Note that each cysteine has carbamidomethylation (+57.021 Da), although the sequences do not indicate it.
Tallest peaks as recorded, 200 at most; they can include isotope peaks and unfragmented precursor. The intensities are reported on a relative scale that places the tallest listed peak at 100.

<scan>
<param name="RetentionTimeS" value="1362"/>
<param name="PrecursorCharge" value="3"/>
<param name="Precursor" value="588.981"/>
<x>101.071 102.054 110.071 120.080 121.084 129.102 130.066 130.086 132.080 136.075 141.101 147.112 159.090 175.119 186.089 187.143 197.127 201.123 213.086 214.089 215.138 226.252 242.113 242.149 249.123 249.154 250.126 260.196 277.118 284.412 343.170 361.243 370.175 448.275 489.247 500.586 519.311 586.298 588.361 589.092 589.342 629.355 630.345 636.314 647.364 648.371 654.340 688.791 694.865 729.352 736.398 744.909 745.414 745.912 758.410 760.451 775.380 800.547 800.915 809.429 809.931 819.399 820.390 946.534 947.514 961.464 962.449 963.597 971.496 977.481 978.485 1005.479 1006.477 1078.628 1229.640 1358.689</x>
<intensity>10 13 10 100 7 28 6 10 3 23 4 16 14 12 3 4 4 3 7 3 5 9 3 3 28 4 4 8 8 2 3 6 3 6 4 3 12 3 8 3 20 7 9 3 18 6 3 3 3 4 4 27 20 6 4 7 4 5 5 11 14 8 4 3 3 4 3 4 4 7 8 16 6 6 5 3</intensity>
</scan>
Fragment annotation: imm. Q at 101.071, imm. E at 102.054, imm. F at 120.080, imm. F 13C at 121.084, y1-H2O at 129.102, y1-NH3 at 130.086, y1 at 147.112, imm. W at 159.090, internal TL-CO at 187.143, internal TL-H2O at 197.127, internal VT at 201.123, internal TL at 215.138, internal IQ at 242.149, a2 at 249.123, a2 13C at 250.126, y2 at 260.196, b2 at 277.118, internal GER at 343.170, y3 at 361.243, y4 at 448.275, y5 at 519.311, y6-H2O at 629.355, y6-NH3 at 630.345, y6 at 647.364, y6 13C at 648.371, y13-NH3²⁺ at 736.398, y13²⁺ at 744.909, y13²⁺ 13C at 745.414, y13²⁺ 13C2 at 745.912, y7 at 760.451, b14-H2O²⁺ at 800.915, y14²⁺ at 809.429, y14²⁺ 13C at 809.931, b7 at 819.399, y8 at 946.534, a8 at 977.481, a8 13C at 978.485, b8 at 1005.479, b8 13C at 1006.477
Assignment: FEGERVTWIQASTLK (0.99)
Modified residues: none; Theoretical neutral mass: 1763.9206 Da; Matched intensity: 71%; Backbone bonds with an ion: 10 of 14

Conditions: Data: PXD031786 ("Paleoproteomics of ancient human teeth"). The biological material was derived from Homo sapiens. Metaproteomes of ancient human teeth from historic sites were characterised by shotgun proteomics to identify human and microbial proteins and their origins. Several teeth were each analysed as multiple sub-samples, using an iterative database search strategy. Proteins briefly migrated on SDS-PAGE, excised as a single band, cysteines alkylated, trypsin digested; label-free shotgun LC-MS/MS on an Orbitrap Exploris 480. Digestion was done with trypsin. The data come from Orbitrap Exploris 480.